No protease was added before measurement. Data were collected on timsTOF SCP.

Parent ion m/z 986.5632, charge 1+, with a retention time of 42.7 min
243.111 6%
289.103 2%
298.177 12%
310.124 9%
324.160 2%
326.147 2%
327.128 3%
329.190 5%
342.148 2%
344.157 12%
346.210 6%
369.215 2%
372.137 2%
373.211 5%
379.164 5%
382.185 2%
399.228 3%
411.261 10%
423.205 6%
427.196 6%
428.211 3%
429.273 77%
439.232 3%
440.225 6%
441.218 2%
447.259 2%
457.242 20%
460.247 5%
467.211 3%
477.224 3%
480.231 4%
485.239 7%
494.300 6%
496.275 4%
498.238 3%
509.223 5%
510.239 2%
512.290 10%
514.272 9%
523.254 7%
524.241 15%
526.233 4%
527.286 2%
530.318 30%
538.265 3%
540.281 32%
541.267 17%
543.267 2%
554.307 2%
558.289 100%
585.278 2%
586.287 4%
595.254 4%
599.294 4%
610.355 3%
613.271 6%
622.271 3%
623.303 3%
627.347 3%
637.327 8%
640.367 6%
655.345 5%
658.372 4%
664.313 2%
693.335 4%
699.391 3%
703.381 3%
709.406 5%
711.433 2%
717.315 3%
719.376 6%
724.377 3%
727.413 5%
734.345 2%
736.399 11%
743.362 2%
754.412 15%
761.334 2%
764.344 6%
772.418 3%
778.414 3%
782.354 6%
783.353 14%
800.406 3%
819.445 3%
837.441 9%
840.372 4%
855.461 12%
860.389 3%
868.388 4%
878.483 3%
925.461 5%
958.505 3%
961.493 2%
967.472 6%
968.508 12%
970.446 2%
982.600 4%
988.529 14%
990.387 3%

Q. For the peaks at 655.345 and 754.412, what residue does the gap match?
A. The residue mass of valine (V) is 99.068, which matches the gap of 99.067.

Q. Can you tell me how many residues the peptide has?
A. The peptide is 9 residues long.

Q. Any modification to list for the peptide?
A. No reportable modification.

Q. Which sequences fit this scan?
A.
* TINQTPVTL 99%

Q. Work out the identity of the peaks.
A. internal-NQ 243.111 | internal-TPV 298.177 | internal-NQT-18 326.147 | internal-NQT 344.157 | internal-TPVT 399.228 | y4-18 411.261 | y4 429.273 | b4-18 439.232 | internal-NQTP 441.218 | b4 457.242 | y5 530.318 | b5-18 540.281 | b5-17 541.267 | b5 558.289 | a6 627.347 | b6-18 637.327 | y6-18 640.367 | b6 655.345 | y6 658.372 | b7-18 736.399 | b7 754.412 | y7 772.418 | b8-18 837.441 | b8 855.461
Likely also present: SQYFSPASV (1+), giving y4 373.211 | b3 379.164 | y5 460.247 | b4 526.233 | b5 613.271 | b8 868.388